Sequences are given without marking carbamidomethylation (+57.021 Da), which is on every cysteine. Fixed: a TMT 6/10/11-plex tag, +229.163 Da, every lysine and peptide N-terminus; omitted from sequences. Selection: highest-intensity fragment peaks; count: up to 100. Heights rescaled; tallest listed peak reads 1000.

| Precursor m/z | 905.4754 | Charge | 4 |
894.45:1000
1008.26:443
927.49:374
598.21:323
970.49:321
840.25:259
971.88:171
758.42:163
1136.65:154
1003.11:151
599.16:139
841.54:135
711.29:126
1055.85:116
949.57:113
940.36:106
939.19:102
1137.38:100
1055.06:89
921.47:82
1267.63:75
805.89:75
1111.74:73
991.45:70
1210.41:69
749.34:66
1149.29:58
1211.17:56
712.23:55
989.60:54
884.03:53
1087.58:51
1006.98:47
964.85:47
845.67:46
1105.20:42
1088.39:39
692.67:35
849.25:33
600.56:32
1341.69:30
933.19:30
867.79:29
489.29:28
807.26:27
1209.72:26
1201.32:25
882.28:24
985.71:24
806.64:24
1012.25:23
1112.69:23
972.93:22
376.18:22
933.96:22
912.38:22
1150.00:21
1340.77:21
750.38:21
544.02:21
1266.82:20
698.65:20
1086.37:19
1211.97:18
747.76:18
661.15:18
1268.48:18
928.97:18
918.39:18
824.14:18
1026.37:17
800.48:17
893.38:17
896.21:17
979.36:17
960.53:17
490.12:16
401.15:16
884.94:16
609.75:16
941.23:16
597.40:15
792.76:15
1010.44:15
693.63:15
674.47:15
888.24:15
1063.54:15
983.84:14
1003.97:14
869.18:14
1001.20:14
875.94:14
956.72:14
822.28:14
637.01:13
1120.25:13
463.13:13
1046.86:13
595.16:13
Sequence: FQPALLDLSTVEDHNAQYFNFVELPAAALR (0.90)
Modifications: only the fixed ones | Elemental formula: C164[13C]4H253N40[15N]O48 | Mass error: +0.1 ppm | Backbone bonds with an ion: 7 of 29 | Source protein: Protein O-linked-mannose beta-1,4-N-acetylglucosaminyltransferase 2 (Pomgnt2, Q8BW41) | Organism: Mus musculus | Stretches of unproven order: F1-H14, N15-Q17, F19-F21, P25-R30
Interpreted peaks:
598.21,y6+
711.29,y7+
840.25,y8+
912.38,y16++
1055.06,b17++
1136.65,b18++
1340.77,b21++
921.47,y9-H2O+
971.88,y17-H2O++
758.42,a5+
939.19,y9+ or y25-H2O+++
599.16,y6+ M+1
712.23,y7+ M+1

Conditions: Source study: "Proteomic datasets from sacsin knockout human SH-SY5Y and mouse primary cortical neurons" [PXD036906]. The sample analysed here came from Mus musculus. The proteins were cleaved with trypsin. Fragmentation method: CID. MS2 resolution: low (0.5 m/z tolerance).